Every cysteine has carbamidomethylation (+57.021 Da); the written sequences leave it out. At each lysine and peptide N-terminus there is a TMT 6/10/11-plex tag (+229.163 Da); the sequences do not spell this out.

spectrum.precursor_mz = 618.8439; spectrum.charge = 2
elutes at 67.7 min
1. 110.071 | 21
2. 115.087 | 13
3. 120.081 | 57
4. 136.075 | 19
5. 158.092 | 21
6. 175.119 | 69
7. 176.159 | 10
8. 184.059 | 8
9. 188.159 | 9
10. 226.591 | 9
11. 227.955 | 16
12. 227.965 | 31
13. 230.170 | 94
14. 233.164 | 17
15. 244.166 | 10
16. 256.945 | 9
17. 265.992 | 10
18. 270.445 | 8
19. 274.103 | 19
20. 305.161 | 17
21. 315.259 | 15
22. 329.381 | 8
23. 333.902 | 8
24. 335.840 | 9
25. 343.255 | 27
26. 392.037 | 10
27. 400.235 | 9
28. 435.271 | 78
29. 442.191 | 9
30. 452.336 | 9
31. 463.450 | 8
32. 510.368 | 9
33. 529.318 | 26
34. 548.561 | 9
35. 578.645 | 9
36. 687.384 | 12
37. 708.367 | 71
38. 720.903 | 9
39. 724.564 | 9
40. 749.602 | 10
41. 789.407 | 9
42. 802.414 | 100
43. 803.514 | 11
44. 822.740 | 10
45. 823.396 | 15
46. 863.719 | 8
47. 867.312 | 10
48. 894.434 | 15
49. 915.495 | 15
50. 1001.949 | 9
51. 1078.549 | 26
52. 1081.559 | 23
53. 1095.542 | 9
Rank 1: LADTGDLFR
Confidence: very high
Calculated mass: 1235.6713 Da
Precursor mass error: +1.6 ppm
Backbone bonds with an ion: 7 of 8
Measured neutral mass: 1235.673 Da
Marked peaks:
  802.414 b6
  230.170 cleaved tag
  435.271 y3
  708.367 y6
  175.119 y1
  120.081 immonium F
  343.255 b1
  529.318 b3
  158.092 y1-NH3
  274.103 int. DTG
  305.161 y2-NH3
  823.396 y7
  315.259 a1
  894.434 y8
  915.495 b7
  687.384 b5

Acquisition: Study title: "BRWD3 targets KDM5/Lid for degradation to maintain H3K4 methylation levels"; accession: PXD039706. Species sampled: Drosophila melanogaster. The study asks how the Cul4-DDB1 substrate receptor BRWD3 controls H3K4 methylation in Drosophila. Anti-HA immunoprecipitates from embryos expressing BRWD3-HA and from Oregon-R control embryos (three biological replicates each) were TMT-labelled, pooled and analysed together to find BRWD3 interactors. The digesting enzyme was trypsin. Recorded with HCD fragmentation (instrument: Orbitrap Fusion).